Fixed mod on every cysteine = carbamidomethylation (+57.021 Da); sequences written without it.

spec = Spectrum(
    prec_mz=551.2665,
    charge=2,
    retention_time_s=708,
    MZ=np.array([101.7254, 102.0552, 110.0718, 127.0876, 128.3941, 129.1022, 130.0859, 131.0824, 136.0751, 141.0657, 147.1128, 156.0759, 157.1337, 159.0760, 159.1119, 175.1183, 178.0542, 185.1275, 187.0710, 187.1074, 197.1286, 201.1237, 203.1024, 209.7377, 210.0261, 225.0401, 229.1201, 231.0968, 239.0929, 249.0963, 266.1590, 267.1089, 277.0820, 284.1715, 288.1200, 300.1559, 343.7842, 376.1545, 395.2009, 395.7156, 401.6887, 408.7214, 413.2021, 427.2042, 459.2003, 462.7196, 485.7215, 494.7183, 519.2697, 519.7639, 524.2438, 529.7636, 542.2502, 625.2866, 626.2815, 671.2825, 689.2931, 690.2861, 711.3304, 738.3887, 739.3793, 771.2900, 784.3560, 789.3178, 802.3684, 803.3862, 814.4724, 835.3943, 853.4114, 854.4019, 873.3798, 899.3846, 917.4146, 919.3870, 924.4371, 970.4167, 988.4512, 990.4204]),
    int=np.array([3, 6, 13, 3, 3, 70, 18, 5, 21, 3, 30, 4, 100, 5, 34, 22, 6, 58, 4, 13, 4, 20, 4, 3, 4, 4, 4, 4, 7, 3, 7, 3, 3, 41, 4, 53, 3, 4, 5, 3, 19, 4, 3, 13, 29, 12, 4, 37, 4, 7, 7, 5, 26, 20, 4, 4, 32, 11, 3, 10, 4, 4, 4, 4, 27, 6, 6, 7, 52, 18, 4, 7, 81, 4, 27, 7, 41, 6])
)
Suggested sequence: LADLM(ox)EEHK 0.99
Error: +1.1 ppm | Precursor neutral mass: 1100.518 Da | Order not fixed by the main ion series: none
Assignments: imm. E 102.0552; imm. H 110.0718; y1-H2O 129.1022; y1-NH3 130.0859; y1 147.1128; a2 157.1337; internal AD-CO 159.0760; b2 185.1275; internal AD 187.0710; internal EH-H2O 249.0963; y2-H2O 266.1590; internal EH 267.1089; internal M(ox)E 277.0820; y2 284.1715; b3 300.1559; internal DLM(ox) 376.1545; y3-H2O 395.2009; y6 2+ 401.6887; y7-CH4SO 2+ 427.2042; y7 2+ 459.2003; y8-H2O 2+ 485.7215; y8 2+ 494.7183; y4-H2O 524.2438; y4 542.2502; y5-H2O 671.2825; y5 689.2931; y6-H2O 784.3560; y6 802.3684; y7-H2O 899.3846; y7 917.4146; y8-CH4SO 924.4371; y8-H2O 970.4167; y8 988.4512

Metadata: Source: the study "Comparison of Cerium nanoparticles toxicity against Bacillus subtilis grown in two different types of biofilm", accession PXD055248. The specimen is from Bacillus subtilis. The study compares the proteome of Bacillus subtilis grown in two biofilm modes, pellicle biofilm and swarming, and the bacterial response to cerium oxide and SiO2 nanoparticles at high and low concentrations in each mode. Shotgun proteomics was used to find differences linked to growth mode, such as sporulation, and to nanoparticle exposure, such as iron homeostasis. Sample conditions: strain: NCIB3610. Protein cleavage by trypsin. The experiment used Q Exactive as its mass spectrometer.